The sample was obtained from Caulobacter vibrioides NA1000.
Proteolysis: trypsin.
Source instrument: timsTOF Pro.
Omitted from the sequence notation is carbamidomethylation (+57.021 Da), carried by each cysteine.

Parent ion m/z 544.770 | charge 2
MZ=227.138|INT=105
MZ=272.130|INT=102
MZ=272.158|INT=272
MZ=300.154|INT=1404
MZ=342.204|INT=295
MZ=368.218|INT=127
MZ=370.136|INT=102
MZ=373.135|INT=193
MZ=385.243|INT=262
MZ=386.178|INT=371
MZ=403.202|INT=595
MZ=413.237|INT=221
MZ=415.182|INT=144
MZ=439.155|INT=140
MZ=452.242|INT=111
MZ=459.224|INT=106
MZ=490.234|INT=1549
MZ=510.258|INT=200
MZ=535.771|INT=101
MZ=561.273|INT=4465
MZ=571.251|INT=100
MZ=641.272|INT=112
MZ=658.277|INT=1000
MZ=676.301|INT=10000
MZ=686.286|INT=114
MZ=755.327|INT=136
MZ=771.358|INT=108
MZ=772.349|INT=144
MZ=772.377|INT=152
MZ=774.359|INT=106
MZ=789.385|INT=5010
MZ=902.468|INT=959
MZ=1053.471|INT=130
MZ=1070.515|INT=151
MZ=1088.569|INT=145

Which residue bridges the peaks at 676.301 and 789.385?
A difference of 113.084 is observed; it matches leucine or isoleucine (L/I), residue mass 113.084.

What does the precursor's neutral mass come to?
(m/z − 1.00728) × 2 = 1087.525 Da.

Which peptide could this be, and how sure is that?
GELLDASNNR (confidence 0.99)

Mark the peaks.
y2-NH3 at 272.130, a3 at 272.158, b3 at 300.154, int(LLD) at 342.204, a4 at 385.243, y3-NH3 at 386.178, y3 at 403.202, b4 at 413.237, y4 at 490.234, b5-H2O at 510.258, p-H2O²⁺ at 535.771, y5 at 561.273, y6 at 676.301, y7-NH3 at 772.349, y7 at 789.385, y8 at 902.468

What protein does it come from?
Small ribosomal subunit protein uS7 (rpsG, B8H415), residues 123 to 132.

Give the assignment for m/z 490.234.
m/z 490.234: y4, the last 4 residues (SNNR), charge 1+.

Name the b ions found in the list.
b3 and b4.

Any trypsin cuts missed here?
The peptide contains none.